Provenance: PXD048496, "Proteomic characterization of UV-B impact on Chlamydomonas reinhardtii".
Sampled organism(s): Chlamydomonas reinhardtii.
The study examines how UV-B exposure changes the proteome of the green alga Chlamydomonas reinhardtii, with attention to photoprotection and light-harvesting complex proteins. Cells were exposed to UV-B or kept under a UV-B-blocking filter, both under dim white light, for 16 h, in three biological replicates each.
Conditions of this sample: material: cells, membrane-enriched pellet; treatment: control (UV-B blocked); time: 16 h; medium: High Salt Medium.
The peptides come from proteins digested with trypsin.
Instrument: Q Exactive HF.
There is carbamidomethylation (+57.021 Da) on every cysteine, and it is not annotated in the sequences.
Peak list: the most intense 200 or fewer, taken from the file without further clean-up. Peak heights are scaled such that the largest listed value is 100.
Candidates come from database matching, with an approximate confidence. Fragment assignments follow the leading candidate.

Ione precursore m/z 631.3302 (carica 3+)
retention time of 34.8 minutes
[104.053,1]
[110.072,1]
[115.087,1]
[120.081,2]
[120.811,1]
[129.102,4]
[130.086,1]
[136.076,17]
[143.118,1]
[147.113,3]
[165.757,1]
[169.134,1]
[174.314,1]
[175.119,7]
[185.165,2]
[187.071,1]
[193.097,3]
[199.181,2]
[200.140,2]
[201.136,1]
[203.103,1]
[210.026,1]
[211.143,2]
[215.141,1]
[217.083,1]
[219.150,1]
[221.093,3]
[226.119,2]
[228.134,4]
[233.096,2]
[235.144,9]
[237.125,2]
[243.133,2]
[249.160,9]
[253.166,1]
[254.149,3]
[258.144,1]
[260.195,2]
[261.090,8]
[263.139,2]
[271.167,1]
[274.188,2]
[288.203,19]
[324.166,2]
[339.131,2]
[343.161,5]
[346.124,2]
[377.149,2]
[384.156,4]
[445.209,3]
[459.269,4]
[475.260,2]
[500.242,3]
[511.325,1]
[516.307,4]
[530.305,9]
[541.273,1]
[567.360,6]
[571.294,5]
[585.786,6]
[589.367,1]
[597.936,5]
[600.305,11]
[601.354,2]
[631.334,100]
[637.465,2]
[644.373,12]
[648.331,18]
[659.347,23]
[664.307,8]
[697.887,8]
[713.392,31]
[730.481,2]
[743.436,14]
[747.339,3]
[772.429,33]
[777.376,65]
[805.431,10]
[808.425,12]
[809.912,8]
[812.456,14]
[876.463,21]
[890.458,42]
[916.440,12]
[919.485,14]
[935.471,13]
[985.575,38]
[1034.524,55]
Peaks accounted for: y1 = 175.119 | y2 = 288.203 | y4 = 516.307 | y5 = 644.373 | y6 = 743.436 | y8 = 985.575 | y14^2 = 808.425 | b4-H2O = 445.209 | a2 = 249.160 | prec^3 = 631.334 | internal ETD = 346.124 | imm(Y) = 136.076
Proposed peptide: IYGETDEVNKVQLDIR
Posterior probability: 90%
Competing matches: none found
Monoisotopic mass: 1890.9687 Da
Error: +0.0 ppm
Backbone bonds with an ion: 7 of 15
Protein: Magnesium-protoporphyrin IX methyltransferase C-terminal domain-containing protein (CHLRE_12g498550v5, A8JGJ6)
Protein positions: 116-131
Measured neutral mass: 1890.969 Da
Likely co-fragmented peptide: LNDFLEAGQVR, charge 2, m/z 631.33; its peaks: b2 = 228.134 | y2 = 274.188 | b3 = 343.161 | y4 = 459.269 | y5 = 530.305 | y6 = 659.347 | y7 = 772.429 | y9 = 1034.524